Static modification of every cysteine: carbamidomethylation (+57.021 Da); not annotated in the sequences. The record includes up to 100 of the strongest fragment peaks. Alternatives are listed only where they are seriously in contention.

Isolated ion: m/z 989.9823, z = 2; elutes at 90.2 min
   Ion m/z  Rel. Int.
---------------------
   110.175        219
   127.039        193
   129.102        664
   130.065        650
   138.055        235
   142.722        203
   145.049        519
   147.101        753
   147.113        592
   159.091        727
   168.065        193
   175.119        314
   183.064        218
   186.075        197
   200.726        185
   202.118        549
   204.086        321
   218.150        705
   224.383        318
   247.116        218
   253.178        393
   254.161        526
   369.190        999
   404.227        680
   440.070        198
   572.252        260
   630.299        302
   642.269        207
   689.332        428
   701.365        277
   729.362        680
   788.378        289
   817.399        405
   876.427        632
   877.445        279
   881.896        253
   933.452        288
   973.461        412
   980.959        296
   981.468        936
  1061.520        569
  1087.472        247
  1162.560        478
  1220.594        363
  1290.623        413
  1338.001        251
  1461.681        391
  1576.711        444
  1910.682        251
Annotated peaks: y1 at 147.113, y2 at 218.150, y3 at 404.227, y6 at 689.332, y8 at 817.399, b2 at 254.161, b3 at 369.190, b5 at 630.299, b6 at 729.362, b7 at 876.427, b8 at 933.452, b9 at 1061.520, b10 at 1162.560, b12 at 1290.623, b14 at 1461.681, b15^2 at 788.378, y1-18 at 129.102, precursor-18^2 at 980.959, precursor-17^2 at 981.468, immonium W at 159.091
Assignment: RPDNFVFGQTGAGNNWAK - 99%
Modified residues: none
Formula: C88H127N27O26
Precursor mass error: +2.8 ppm
Bonds covered: 13 of 17
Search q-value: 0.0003
Protein's organism: Chlamydomonas reinhardtii
Precursor neutral mass: 1977.950 Da

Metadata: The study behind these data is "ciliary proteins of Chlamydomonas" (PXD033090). Organism(s): Chlamydomonas reinhardtii. Sample conditions: strain: 21gr (CC-1690, mt+); genotype: wild type; material: cilia. Protease: trypsin. Instrument: Q Exactive HF (fragmentation by HCD).